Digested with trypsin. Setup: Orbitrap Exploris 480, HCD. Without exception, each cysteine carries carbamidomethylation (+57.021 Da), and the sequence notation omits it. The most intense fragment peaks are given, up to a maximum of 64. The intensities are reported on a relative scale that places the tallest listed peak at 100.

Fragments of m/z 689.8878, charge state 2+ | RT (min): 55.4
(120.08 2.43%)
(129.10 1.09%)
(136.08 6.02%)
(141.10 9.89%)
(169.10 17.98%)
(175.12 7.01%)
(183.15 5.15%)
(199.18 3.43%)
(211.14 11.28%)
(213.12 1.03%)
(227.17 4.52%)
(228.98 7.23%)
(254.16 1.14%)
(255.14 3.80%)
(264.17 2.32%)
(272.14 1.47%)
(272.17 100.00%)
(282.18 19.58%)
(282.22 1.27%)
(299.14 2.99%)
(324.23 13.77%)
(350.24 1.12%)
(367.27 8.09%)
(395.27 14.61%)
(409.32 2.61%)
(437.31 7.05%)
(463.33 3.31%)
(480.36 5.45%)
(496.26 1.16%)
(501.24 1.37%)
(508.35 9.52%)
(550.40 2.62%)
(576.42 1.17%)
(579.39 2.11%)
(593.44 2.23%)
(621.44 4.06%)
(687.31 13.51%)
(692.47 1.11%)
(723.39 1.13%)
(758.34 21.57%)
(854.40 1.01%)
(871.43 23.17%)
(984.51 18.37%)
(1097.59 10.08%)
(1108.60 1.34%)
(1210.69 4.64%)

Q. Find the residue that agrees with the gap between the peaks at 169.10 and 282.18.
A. The peaks are 113.08 apart, matching leucine or isoleucine (L/I) with residue mass 113.08.

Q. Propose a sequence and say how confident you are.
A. APLLLLAGENDPR
Posterior probability: 0.99

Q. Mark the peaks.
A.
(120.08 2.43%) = ?
(129.10 1.09%) = ?
(136.08 6.02%) = ?
(141.10 9.89%) = a2
(169.10 17.98%) = b2
(175.12 7.01%) = y1
(183.15 5.15%) = int. PL-CO
(199.18 3.43%) = int. LL-CO
(211.14 11.28%) = int. PL
(213.12 1.03%) = ?
(227.17 4.52%) = int. LL
(228.98 7.23%) = ?
(254.16 1.14%) = y2-H2O
(255.14 3.80%) = y2-NH3
(264.17 2.32%) = b3-H2O
(272.14 1.47%) = ?
(272.17 100.00%) = y2
(282.18 19.58%) = b3
(282.22 1.27%) = ?
(299.14 2.99%) = ?
(324.23 13.77%) = int. PLL
(350.24 1.12%) = ?
(367.27 8.09%) = a4
(395.27 14.61%) = b4
(409.32 2.61%) = ?
(437.31 7.05%) = int. PLLL
(463.33 3.31%) = ?
(480.36 5.45%) = a5
(496.26 1.16%) = ?
(501.24 1.37%) = y4
(508.35 9.52%) = b5
(550.40 2.62%) = int. PLLLL
(576.42 1.17%) = ?
(579.39 2.11%) = ?
(593.44 2.23%) = a6
(621.44 4.06%) = b6
(687.31 13.51%) = y6
(692.47 1.11%) = b7
(723.39 1.13%) = ?
(758.34 21.57%) = y7
(854.40 1.01%) = y8-NH3
(871.43 23.17%) = y8
(984.51 18.37%) = y9
(1097.59 10.08%) = y10
(1108.60 1.34%) = ?
(1210.69 4.64%) = y11

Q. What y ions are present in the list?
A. y1, y2, y4, y6, y7, y8, y9, y10 and y11.

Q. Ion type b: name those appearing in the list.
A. b2, b3, b4, b5, b6 and b7.